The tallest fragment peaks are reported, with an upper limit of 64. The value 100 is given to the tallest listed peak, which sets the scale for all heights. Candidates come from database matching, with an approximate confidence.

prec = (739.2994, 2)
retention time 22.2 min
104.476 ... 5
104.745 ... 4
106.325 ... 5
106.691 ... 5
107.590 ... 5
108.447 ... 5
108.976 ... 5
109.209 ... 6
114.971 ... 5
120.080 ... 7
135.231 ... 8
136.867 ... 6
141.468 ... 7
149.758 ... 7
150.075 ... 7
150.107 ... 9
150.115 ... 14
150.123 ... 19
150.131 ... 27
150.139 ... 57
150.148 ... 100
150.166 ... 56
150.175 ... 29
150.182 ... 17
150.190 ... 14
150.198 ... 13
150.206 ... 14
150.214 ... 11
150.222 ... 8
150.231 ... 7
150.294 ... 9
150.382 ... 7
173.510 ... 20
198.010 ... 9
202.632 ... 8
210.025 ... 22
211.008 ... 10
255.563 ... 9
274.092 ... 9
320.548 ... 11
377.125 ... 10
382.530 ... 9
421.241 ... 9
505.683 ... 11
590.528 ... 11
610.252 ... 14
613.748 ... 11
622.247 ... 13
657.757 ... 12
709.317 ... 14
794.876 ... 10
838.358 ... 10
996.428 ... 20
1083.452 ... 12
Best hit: FSC(+57.02)SGTEVTC(+57.02)SDK (prob. 90%)
Modified residues: carbamidomethylation on C3 and carbamidomethylation on C10
Explained intensity: 13%
Bond coverage: 6 of 12
Neutral mass: 1476.584 Da
Assignments: 610.25 = y5+; 709.32 = y6+; 838.36 = y7+; 996.43 = y9+; 1083.45 = y10+; 622.25 = y11++; 377.13 = b3-H2O+; 120.08 = F immonium

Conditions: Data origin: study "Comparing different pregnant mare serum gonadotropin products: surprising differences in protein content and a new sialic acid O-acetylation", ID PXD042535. The sample was obtained from Equus caballus. 50 µg of each product digested by modified FASP (3K MWCO filter, DTT reduction, iodoacetamide alkylation) with trypsin or GluC for 16 h, C18 ZipTip desalting; LC-MS/MS on Q Exactive. Experimental condition: material: pregnant mare serum gonadotropin product; product: company C. Protein digestion was performed with trypsin. The instrument in this experiment was Q Exactive.